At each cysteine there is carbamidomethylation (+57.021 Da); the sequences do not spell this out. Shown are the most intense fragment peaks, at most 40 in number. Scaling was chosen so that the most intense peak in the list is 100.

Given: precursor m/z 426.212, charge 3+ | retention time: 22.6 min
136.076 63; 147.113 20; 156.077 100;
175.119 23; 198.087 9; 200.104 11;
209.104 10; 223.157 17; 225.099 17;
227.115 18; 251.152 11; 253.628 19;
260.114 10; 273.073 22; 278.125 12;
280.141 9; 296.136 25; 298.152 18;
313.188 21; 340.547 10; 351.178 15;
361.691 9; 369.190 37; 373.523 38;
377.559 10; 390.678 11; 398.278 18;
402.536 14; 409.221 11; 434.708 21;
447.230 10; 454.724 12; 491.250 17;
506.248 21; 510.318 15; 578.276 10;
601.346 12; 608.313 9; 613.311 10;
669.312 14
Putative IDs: {"ASHLAQYHAAAH": "99%"}
Mods: none
Molecular formula: C56H81N19O16
Monoisotopic mass: 1275.6109 Da
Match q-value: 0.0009
Specificity: one end was not made by the enzyme
Order taken from the database: A5-Q6
Labelled peaks:
| m/z | ion |
|---|---|
| 156.08 | y1 |
| 136.08 | imm Y |
| 373.52 | y10^3+ |
| 369.19 | y4 |
| 296.14 | b3 |
| 506.25 | y5 |
| 313.19 | LAQ internal |
| 434.71 | y8^2+ |
| 253.63 | y5^2+ |
| 227.12 | y2 |
| 298.15 | y3 |
| 225.10 | SH internal |
| 491.25 | y9^2+ |
| 223.16 | HL-CO internal |
| 351.18 | y4-H2O |
| 402.54 | y11^3+ |
| 669.31 | y6 |
| 278.13 | b3-H2O |
| 454.72 | b8^2+ |
| 409.22 | b4 |
| 200.10 | AQ internal |
| 251.15 | HL internal |
| 390.68 | y7-NH3^2+ |
| 209.10 | y2-H2O |
| 280.14 | y3-H2O |
| 608.31 | b6 |

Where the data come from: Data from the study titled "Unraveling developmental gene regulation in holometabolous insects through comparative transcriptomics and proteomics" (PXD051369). Species of origin: Bombyx mori. Recorded for this sample: material: whole animal; time: pupa, day 3 post-pupation; stage: pupa. The peptides come from proteins digested with trypsin. How were the spectra acquired? On Orbitrap Exploris 480, using HCD.